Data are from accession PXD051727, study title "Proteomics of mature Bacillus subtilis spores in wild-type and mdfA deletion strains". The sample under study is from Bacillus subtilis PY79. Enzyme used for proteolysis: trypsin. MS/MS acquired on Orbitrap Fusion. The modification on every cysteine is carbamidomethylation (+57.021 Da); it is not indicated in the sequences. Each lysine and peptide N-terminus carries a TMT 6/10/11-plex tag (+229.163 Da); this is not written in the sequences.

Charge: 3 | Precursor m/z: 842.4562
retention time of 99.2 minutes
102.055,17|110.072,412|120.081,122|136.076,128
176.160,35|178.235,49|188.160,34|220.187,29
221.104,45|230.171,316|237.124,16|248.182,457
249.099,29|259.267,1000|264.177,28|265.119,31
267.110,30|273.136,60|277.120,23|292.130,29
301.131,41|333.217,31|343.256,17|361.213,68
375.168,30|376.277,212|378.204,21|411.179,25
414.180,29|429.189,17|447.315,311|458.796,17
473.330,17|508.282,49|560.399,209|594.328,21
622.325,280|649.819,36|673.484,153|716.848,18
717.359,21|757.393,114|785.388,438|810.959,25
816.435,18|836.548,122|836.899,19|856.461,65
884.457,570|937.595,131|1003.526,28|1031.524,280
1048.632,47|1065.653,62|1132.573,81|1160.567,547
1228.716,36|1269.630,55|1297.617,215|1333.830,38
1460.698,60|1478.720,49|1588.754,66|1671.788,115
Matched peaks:
376.277,y1
447.315,y2
560.399,y3
673.484,y4
836.548,y5
937.595,y6
1065.653,y7
1228.716,y8
361.213,b1
508.282,b2
622.325,b3
785.388,b4
884.457,b5
1031.524,b6
1160.567,b7
1460.698,b9
1588.754,b10
1048.632,y7-NH3
1671.788,b11-H2O
333.217,a1
594.328,a3
757.393,a4
856.461,a5
1003.526,a6
1132.573,a7
237.124,int TY-CO
249.099,int EH-H2O
265.119,int TY
267.110,int EH
273.136,int HY-CO
277.120,int FE
292.130,int YQ
301.131,int HY
378.204,int TYL
414.180,int FEH
429.189,int HYQ
102.055,Imm-E
110.072,Imm-H
120.081,Imm-F
136.076,Imm-Y
230.171,tag ion
Rank 1: MFNYVFEHYQTYLIAK - 0.90
Molecular formula: C116[13C]8H179N23[15N]2O29S; Theoretical neutral mass: 2524.3230 Da; Precursor error: +9.4 ppm; Share of listed intensity explained: 70%; Cleavages seen: 15 of 15; Protein: D-alanyl-D-alanine carboxypeptidase DacB (dacB, P35150); Species: Bacillus subtilis; Observed mass: 2524.347 Da